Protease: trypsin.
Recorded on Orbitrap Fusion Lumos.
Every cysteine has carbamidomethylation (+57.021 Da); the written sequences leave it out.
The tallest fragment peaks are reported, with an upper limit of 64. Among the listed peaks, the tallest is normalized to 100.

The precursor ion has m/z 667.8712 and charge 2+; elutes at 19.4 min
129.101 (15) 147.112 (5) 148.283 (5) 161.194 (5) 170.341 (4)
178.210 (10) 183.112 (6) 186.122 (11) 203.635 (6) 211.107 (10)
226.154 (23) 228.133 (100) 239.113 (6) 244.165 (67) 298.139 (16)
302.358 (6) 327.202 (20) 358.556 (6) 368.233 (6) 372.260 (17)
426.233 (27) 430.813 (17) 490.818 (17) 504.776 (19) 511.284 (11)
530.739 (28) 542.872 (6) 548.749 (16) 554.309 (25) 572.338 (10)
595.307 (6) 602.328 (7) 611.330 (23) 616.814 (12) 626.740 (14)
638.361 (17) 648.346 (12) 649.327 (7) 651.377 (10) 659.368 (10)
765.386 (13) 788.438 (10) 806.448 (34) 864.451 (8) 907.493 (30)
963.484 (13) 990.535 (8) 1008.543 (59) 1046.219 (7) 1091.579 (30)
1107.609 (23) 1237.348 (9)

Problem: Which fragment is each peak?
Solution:
ion	m/z
y_1	147.112
y_2	244.165
y_3	372.260
y_5	572.338
y_7	806.448
y_8	907.493
y_9	1008.543
y_9^2	504.776
y_10	1107.609
y_10^2	554.309
y_11^2	611.330
b_2	228.133
b_3	327.202
b_9	963.484
b_10	1091.579
y_1-18	129.101
y_2-18	226.154
y_6-18	651.377
y_7-18	788.438
y_9-18	990.535
y_11-18^2	602.328
b_2-17	211.107
b_5-18	511.284
b_6-18	648.346
b_6-17	649.327
internal TH	239.113
internal PAE	298.139
internal PAEK	426.233

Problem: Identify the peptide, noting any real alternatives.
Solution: LNVTTHPAEKPK
Assignment confidence: 99%

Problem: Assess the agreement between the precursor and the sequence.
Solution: Referenced to the computed m/z of 667.8750, the error is -5.7 ppm.